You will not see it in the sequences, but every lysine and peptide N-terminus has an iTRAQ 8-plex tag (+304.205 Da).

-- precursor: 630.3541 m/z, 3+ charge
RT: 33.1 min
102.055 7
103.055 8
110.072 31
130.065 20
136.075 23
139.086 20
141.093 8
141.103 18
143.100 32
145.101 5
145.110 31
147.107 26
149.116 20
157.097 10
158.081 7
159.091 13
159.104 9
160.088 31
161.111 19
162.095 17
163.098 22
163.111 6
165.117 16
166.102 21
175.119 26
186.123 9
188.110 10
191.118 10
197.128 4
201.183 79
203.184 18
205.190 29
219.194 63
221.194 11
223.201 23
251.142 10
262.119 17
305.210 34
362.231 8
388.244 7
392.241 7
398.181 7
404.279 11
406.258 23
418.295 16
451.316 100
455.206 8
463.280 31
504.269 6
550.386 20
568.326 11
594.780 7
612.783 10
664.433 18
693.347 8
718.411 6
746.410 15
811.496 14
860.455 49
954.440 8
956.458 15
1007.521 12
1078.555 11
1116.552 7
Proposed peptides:
- TGPWNFAFNVK, probability 99%
PTMs: only the fixed ones; Theoretical neutral mass: 1888.0457 Da; Precursor error: -2.8 ppm; Share of listed intensity explained: 30%; Cleavages seen: 9 of 10; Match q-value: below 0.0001; Source protein: Erythrocyte membrane protein band 4.1 like 3 (EPB41L3, A0A3Q1FSH0); Observed mass: 1888.040 Da
Fragment annotation:
102.055 7 [unknown]
103.055 8 [unknown]
110.072 31 [unknown]
130.065 20 [unknown]
136.075 23 [unknown]
139.086 20 [unknown]
141.093 8 [unknown]
141.103 18 [unknown]
143.100 32 [unknown]
145.101 5 [unknown]
145.110 31 [unknown]
147.107 26 [unknown]
149.116 20 [unknown]
157.097 10 [unknown]
158.081 7 [unknown]
159.091 13 [W immonium]
159.104 9 [unknown]
160.088 31 [unknown]
161.111 19 [unknown]
162.095 17 [unknown]
163.098 22 [unknown]
163.111 6 [unknown]
165.117 16 [unknown]
166.102 21 [unknown]
175.119 26 [unknown]
186.123 9 [unknown]
188.110 10 [unknown]
191.118 10 [unknown]
197.128 4 [unknown]
201.183 79 [unknown]
203.184 18 [unknown]
205.190 29 [unknown]
219.194 63 [unknown]
221.194 11 [unknown]
223.201 23 [unknown]
251.142 10 [unknown]
262.119 17 [unknown]
305.210 34 [cleaved tag]
362.231 8 [unknown]
388.244 7 [unknown]
392.241 7 [unknown]
398.181 7 [int(PWN)]
404.279 11 [unknown]
406.258 23 [b1]
418.295 16 [unknown]
451.316 100 [y1]
455.206 8 [unknown]
463.280 31 [b2]
504.269 6 [unknown]
550.386 20 [y2]
568.326 11 [unknown]
594.780 7 [unknown]
612.783 10 [unknown]
664.433 18 [y3]
693.347 8 [unknown]
718.411 6 [a4]
746.410 15 [b4]
811.496 14 [y4]
860.455 49 [b5]
954.440 8 [unknown]
956.458 15 [unknown]
1007.521 12 [b6]
1078.555 11 [b7]
1116.552 7 [unknown]

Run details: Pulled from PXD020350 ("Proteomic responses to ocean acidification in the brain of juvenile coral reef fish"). The biological material was derived from Acanthochromis polyacanthus. Conditions of this sample: material: whole brain; time: juvenile, 5 weeks old; extract: protein, tryptic peptides, SCX fractionated; mixed channels: control and elevated CO2 (short-term, long-term, inter-generational) for sensitive and tolerant parental phenotypes. Digest: trypsin. The experiment used Q Exactive HF as its mass spectrometer.